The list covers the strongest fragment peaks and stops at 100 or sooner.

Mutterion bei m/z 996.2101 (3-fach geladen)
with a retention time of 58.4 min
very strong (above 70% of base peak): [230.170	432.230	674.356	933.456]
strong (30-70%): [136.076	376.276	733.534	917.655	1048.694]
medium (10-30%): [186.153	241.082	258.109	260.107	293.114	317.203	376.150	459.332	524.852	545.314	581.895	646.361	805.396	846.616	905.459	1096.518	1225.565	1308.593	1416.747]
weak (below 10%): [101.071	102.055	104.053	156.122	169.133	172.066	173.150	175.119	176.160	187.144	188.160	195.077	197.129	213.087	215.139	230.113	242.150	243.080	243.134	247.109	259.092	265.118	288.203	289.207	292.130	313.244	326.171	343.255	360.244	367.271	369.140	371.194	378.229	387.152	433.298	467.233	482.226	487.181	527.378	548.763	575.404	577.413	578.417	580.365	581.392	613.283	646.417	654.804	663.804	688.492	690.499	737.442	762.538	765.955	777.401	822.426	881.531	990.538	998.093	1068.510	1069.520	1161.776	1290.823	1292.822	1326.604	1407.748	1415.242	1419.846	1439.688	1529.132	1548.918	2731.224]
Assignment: [+229.1629]-SDLEMQYETLQEELMALK[+229.1629]K[+229.1629]
Chance of being right: 0.99
Next best: nothing close
Modified residues: a TMT 6/10/11-plex tag on the N-terminus, a TMT 6/10/11-plex tag on K18 and a TMT 6/10/11-plex tag on K19
Calculated monoisotopic mass: 2985.6011 Da
Error: +2.5 ppm
Bonds covered: 17 of 18
Source protein: Keratin, type I cytoskeletal 9 (KRT9, P35527)
Protein's organism: Homo sapiens
Precursor neutral mass: 2985.608 Da
Ion assignments: {"y1 +K[+229.1629]": 376.276, "y2 +K[+229.1629]": 733.534, "y2^2+": 367.271, "y3 +L": 846.616, "y4 +A": 917.655, "y4^2+": 459.332, "y5 +M": 1048.694, "y5^2+": 524.852, "y6 +L": 1161.776, "y6^2+": 581.392, "y7 +E": 1290.823, "y11^2+": 881.531, "b1 +[+229.1629]-S": 317.203, "b2 +D": 432.230, "b3 +L": 545.314, "b4 +E": 674.356, "b5 +M": 805.396, "b6 +Q": 933.456, "b7 +Y": 1096.518, "b8 +E": 1225.565, "b9 +T": 1326.604, "b10 +L": 1439.688, "y9-NH3^2+": 765.955, "b9-H2O": 1308.593, "a1": 289.207, "a4": 646.361, "a5": 777.401, "a6": 905.459, "parent-NH3^3+": 990.538, "TL-CO internal": 187.144, "TL-H2O internal": 197.129, "TL internal": 215.139, "QE-CO internal": 230.113, "EE-H2O internal": 241.082, "LQ internal": 242.150, "LE internal": 243.134, "QE internal": 258.109, "EE internal": 259.092, "MQ internal": 260.107, "YE-CO internal": 265.118, "QY internal": 292.130, "YE internal": 293.114, "QEE-H2O internal": 369.140, "LQE internal": 371.194, "QEE internal": 387.152, "Q immonium": 101.071, "E immonium": 102.055, "M immonium": 104.053, "Y immonium": 136.076, "intact tag": 230.170}

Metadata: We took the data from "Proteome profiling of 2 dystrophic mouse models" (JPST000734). The sample was sourced from Mus musculus. Recorded for this sample: strain: C57BL/6 background; material: tibialis anterior muscle; health: mixed: healthy and Duchenne muscular dystrophy models; time: 80 weeks of age; multiplexed genotypes: wild type, mdx, mdx52 (3 mice each); fraction: IEF fraction 36. Peptides were produced with trypsin as the protease. The peptide ions were fragmented by HCD; the mass spectrometer was Q Exactive.